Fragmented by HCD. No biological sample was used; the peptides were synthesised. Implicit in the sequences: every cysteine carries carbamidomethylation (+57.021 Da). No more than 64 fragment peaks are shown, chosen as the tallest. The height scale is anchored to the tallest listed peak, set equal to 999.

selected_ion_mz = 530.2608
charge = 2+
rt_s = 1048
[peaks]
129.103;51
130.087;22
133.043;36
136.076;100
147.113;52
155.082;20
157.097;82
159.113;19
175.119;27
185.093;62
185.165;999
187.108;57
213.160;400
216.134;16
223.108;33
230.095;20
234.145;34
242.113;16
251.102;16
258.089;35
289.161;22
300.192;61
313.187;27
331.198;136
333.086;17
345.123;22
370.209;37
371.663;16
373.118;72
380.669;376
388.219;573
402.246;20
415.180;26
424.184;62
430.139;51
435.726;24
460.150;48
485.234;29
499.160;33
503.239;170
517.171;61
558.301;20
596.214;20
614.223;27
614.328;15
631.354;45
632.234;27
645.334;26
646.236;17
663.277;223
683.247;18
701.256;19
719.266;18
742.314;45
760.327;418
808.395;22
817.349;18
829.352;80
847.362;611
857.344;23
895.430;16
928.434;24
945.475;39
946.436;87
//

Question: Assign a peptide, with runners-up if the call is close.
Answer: IVSPCDGPSK
Confidence: 99%

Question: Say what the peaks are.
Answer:
129.10: y1-H2O
130.09: y1-NH3
133.04: immonium C(cam)
147.11: y1
155.08: int GP
157.10: int SP-CO
159.11: int VS-CO
185.09: int SP
185.17: a2
187.11: int VS
213.16: b2
216.13: y2-H2O
230.10: int PC-CO
234.15: y2
242.11: int GPS
258.09: int PC
300.19: b3
313.19: y3-H2O
331.20: y3
333.09: int CDG
345.12: int SPC
370.21: y4-H2O
371.66: y7-H2O++
373.12: int PCD
380.67: y7++
388.22: y4
415.18: y8-H2O++
424.18: y8++
430.14: int PCDG
460.15: int SPCD
485.23: y5-H2O
614.22: int PCDGPS
663.28: y6
742.31: y7-H2O
760.33: y7
829.35: y8-H2O
847.36: y8
946.44: y9